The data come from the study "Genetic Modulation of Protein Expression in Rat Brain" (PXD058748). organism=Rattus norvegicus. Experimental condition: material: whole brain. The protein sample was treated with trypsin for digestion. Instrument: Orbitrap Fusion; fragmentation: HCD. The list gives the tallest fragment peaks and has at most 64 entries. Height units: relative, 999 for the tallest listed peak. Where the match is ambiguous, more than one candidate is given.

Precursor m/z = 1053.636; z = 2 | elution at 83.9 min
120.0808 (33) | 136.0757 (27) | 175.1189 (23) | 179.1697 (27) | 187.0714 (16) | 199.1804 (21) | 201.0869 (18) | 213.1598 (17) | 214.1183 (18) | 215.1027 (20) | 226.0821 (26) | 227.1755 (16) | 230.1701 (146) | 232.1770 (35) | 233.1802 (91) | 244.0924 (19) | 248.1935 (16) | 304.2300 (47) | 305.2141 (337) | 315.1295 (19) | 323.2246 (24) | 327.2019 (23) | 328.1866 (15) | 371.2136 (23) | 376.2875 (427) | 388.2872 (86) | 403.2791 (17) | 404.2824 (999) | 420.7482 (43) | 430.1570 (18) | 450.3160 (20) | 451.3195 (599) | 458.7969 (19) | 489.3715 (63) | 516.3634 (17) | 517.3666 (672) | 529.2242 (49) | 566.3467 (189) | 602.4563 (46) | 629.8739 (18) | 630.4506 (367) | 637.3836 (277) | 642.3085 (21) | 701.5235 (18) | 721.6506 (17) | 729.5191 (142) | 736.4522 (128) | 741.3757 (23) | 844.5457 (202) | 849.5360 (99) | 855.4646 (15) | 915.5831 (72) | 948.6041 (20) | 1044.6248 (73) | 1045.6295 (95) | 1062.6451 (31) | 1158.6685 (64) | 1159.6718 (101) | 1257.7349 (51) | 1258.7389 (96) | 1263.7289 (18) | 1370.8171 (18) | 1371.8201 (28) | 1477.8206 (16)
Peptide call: [+304.2071]-VIIVDAENVLVADK[+304.2071]
Match confidence: 99%
PTMs: a TMTpro tag on the N-terminus and a TMTpro tag on K14; Protein match: Ab2-095 (Dipk2a, Q7TP59); Species: Rattus norvegicus; Residues the ladder does not order: none
Peaks accounted for: 404.2824 -> b1+; 517.3666 -> b2+; 451.3195 -> y1+; 376.2875 -> a1+; 630.4506 -> b3+; 305.2141 -> cleaved tag; 637.3836 -> y3+; 844.5457 -> b5+; 566.3467 -> y2+; 729.5191 -> b4+; 736.4522 -> y4+; 849.5360 -> y5+; 1045.6295 -> y7-NH3+; 1044.6248 -> b7+; 915.5831 -> b6+; 1158.6685 -> b8+; 489.3715 -> a2+; 1257.7349 -> b9+; 602.4563 -> a3+; 1062.6451 -> y7+; 1371.8201 -> b10+ M+1; 226.0821 -> internal-EN-H2O; 327.2019 -> internal-NVL; 199.1804 -> internal-II-CO; 215.1027 -> internal-VD; 948.6041 -> y6+; 244.0924 -> internal-EN; 315.1295 -> internal-AEN; 430.1570 -> internal-DAEN; 214.1183 -> internal-NV; 1370.8171 -> b10+; 701.5235 -> a4+; 201.0869 -> internal-AE; 213.1598 -> internal-IV; 187.0714 -> internal-DA; 227.1755 -> internal-II; 328.1866 -> internal-IVD